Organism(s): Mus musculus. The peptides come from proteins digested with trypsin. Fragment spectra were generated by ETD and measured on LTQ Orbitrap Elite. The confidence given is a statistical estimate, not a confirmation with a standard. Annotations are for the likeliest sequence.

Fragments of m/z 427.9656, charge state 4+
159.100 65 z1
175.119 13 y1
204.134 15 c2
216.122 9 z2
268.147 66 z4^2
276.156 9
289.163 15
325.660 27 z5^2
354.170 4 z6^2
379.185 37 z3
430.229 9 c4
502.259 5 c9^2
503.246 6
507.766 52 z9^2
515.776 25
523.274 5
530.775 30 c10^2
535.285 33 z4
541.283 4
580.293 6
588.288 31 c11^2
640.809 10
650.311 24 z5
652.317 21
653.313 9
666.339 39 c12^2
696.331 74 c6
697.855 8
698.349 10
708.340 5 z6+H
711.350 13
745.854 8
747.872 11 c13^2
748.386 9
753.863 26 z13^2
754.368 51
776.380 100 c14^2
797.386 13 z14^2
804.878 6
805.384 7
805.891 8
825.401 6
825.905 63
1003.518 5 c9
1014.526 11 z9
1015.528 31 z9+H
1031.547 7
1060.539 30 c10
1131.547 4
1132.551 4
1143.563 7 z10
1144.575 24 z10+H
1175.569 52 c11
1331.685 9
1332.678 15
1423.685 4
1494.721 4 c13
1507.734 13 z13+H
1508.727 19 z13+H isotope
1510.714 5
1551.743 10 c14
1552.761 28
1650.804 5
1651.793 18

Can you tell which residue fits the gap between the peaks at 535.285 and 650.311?
The peaks are 115.026 apart, matching aspartate (D) with residue mass 115.027.

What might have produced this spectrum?
VSEPHELPPGDRYGR
Estimated confidence: near certain, 99%

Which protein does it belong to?
Leucine-rich repeat-containing protein 7 (Lrrc7, Q80TE7), residues 1131 to 1145.